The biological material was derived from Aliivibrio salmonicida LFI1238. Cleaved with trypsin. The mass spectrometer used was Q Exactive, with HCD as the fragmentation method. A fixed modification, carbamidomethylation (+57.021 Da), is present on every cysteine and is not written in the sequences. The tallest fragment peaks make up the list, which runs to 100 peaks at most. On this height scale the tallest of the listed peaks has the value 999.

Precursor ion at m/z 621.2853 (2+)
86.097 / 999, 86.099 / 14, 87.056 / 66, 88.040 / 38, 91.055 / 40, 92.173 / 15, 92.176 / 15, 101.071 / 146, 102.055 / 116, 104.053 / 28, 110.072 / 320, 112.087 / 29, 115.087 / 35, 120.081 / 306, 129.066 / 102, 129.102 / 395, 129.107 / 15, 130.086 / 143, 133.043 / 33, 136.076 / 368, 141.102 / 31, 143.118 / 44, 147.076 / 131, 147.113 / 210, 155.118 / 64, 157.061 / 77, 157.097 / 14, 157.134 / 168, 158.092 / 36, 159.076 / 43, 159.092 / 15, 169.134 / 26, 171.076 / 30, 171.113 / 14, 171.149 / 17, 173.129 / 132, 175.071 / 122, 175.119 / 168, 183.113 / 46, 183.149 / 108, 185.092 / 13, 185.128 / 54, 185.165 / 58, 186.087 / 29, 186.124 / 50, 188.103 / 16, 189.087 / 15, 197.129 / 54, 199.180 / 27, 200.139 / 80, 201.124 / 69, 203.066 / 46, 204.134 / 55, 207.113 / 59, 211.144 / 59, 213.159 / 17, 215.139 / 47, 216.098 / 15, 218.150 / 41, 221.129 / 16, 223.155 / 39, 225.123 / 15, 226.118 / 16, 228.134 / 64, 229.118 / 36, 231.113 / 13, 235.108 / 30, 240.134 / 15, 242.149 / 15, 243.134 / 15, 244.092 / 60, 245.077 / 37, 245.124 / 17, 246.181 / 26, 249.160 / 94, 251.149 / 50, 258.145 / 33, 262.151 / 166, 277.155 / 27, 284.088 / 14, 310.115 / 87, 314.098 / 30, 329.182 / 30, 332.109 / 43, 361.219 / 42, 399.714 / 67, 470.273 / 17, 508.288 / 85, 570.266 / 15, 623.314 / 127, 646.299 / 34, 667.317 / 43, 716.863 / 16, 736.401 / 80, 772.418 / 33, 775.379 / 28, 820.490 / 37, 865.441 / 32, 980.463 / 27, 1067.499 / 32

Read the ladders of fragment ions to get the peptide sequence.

Charge 2+ and m/z 621.2853 put the neutral mass of the precursor at 1240.556 Da.

y-ion series, C-terminus onward, starting at 19.018 (water plus a proton):
y1 175.119: +156.101 = R
y2 262.151: +87.032 = S
y3 361.219: +99.068 = V
y4 508.288: +147.069 = F
y5 623.314: +115.026 = D
y6 736.401: +113.087 = L/I
y7 865.441: +129.040 = E
y8 980.463: +115.022 = D
y9 1067.499: +87.036 = S
Step from the last y ion to MH+: 174.06 = maybe S + S

Reading, N- to C-terminus: [174.06]SDELDFVSR (unresolved stretches are given as masses). L = Leu or Ile.

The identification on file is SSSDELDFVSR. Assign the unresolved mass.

174.06: SS, 174.064 by calculation
Peptide mass: 1240.557 Da (calculated).

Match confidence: 0.99
Peak annotations: imm L/I = 86.097, imm F = 120.081, y1+ = 175.119, y2+ = 262.151, a2+ = 147.076, y5+ = 623.314, b2+ = 175.071, imm E = 102.055, y4+ = 508.288, y6+ = 736.401, b2-H2O+ = 157.061, b3-H2O+ = 244.092, internal SDE = 332.109, y3+ = 361.219, imm D = 88.040, y1-NH3+ = 158.092, y9+ = 1067.499, y7+ = 865.441, internal SDE-H2O = 314.098, imm R-NH3 = 112.087, y8+ = 980.463, y2-NH3+ = 245.124